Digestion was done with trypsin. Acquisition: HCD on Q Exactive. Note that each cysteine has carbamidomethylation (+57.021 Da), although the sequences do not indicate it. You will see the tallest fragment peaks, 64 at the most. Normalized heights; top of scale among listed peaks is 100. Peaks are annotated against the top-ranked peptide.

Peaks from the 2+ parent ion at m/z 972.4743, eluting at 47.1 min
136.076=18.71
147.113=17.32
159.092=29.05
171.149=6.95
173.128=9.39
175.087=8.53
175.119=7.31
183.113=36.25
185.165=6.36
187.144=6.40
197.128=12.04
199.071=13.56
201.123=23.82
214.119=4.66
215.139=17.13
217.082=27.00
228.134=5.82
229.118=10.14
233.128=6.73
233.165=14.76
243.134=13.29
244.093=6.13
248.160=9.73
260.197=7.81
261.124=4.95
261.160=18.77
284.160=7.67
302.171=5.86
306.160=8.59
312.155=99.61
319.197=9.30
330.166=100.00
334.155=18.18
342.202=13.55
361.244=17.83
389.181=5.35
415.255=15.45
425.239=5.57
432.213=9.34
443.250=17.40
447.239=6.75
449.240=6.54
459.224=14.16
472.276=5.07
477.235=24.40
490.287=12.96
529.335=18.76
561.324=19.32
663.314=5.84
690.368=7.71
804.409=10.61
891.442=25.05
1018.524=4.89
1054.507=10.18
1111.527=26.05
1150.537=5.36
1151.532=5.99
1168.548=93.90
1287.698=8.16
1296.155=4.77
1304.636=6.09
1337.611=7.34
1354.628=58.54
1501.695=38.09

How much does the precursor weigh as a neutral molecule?
A neutral mass of 1942.934 Da follows from (m/z − 1.00728) × 2.

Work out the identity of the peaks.
y1 147.11, y2 260.20, y3 361.24, y4 490.29, y5 561.32, y6 690.37, y7 804.41, y8 891.44, y9 1054.51, y10 1111.53, y11 1168.55, y12 1354.63, y13 1501.70, b2 201.12, b3 330.17, b4 443.25, y4-H2O 472.28, y11-H2O 1150.54, y11-NH3 1151.53, y12-NH3 1337.61, b2-H2O 183.11, b3-H2O 312.16, b4-H2O 425.24, a2 173.13, a3 302.17, a4 415.26, TL-CO internal 187.14, TL-H2O internal 197.13, SE-H2O internal 199.07, TL internal 215.14, SE internal 217.08, IF-CO internal 233.17, EI internal 243.13, NE internal 244.09, IF internal 261.16, FW-CO internal 306.16, FW internal 334.16, IFW internal 447.24, SEIF internal 477.24, immonium Y 136.08, immonium W 159.09

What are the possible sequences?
{"ISEIFWGGYSNEAETLK": "99%"}